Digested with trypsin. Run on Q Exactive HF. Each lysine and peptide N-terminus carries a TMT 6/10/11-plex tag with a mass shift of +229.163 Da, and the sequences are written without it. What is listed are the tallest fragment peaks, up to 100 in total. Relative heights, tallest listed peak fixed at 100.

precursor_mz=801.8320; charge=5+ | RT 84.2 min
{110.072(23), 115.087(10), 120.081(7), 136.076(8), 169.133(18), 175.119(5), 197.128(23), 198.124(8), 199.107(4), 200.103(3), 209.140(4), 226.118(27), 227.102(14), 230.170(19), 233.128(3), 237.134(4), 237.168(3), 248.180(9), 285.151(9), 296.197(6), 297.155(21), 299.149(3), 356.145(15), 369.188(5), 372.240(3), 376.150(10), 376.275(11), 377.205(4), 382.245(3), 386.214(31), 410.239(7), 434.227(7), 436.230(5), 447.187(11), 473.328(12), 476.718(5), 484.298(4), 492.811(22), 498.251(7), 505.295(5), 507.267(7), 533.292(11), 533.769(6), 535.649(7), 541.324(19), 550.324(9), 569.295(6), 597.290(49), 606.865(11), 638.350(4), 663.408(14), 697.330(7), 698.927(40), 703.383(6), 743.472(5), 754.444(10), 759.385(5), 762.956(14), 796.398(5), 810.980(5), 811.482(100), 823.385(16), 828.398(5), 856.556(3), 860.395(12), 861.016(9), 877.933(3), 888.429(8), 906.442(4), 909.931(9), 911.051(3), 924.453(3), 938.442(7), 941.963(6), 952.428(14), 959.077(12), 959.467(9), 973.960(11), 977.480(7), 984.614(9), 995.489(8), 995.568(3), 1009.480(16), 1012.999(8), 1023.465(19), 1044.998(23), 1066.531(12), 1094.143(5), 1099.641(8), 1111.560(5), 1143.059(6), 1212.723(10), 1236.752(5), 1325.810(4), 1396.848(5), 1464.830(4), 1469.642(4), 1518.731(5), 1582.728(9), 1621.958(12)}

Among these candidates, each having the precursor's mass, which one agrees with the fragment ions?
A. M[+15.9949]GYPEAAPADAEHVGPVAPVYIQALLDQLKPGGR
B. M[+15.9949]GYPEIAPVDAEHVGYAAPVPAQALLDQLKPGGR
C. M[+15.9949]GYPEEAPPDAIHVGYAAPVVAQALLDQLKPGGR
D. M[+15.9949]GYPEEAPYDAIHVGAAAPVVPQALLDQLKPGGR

M[+15.9949]GYPEEAPYDAIHVGAAAPVVPQALLDQLKPGGR (D). b and y ions with a match: 20 for A, 24 for B, 22 for C and 37 for D.

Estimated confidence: confident
Annotated peaks:
m/z 110.072: immonium H
m/z 136.076: immonium Y
m/z 169.133: internal PV-CO
m/z 175.119: y1
m/z 197.128: internal PV
m/z 198.124: internal PQ-CO
m/z 199.107: internal PE-CO
m/z 200.103: internal QA
m/z 209.140: internal HV-CO
m/z 226.118: internal PQ
m/z 227.102: internal PE
m/z 230.170: intact tag
m/z 237.134: internal HV
m/z 296.197: internal PVV
m/z 297.155: internal PQA
m/z 356.145: internal PEE
m/z 369.188: y4-NH3
m/z 372.240: y5 2+
m/z 376.150: internal PYD
m/z 377.205: b1
m/z 386.214: y4
m/z 410.239: internal PQAL
m/z 434.227: b2
m/z 447.187: internal GYPE
m/z 484.298: y7-NH3 2+
m/z 492.811: y7 2+
m/z 533.292: b3-CH4SO
m/z 541.324: y13 3+
m/z 550.324: y8 2+
m/z 569.295: a3
m/z 597.290: b3
m/z 606.865: y9 2+
m/z 638.350: internal PQALLD
m/z 663.408: y10 2+
m/z 697.330: internal PYDAIH
m/z 698.927: y11 2+
m/z 743.472: y5
m/z 754.444: y12-NH3 2+
m/z 759.385: b5-CH4SO
m/z 762.956: y12 2+
m/z 811.482: y13 2+
m/z 823.385: b5
m/z 856.556: y6
m/z 860.395: b13 2+
m/z 861.016: y14 2+
m/z 888.429: b6-CH4SO
m/z 909.931: b14 2+
m/z 938.442: b15 2+
m/z 952.428: b6
m/z 959.077: y16 2+
m/z 959.467: b7-CH4SO
m/z 973.960: b16 2+
m/z 984.614: y7
m/z 1009.480: b17 2+
m/z 1023.465: b7
m/z 1044.998: b18 2+
m/z 1094.143: y20 2+
m/z 1099.641: y8
m/z 1143.059: b20 2+
m/z 1212.723: y9
m/z 1325.810: y10
m/z 1396.848: y11
m/z 1469.642: b11
m/z 1518.731: b12-CH4SO
m/z 1582.728: b12
m/z 1621.958: y13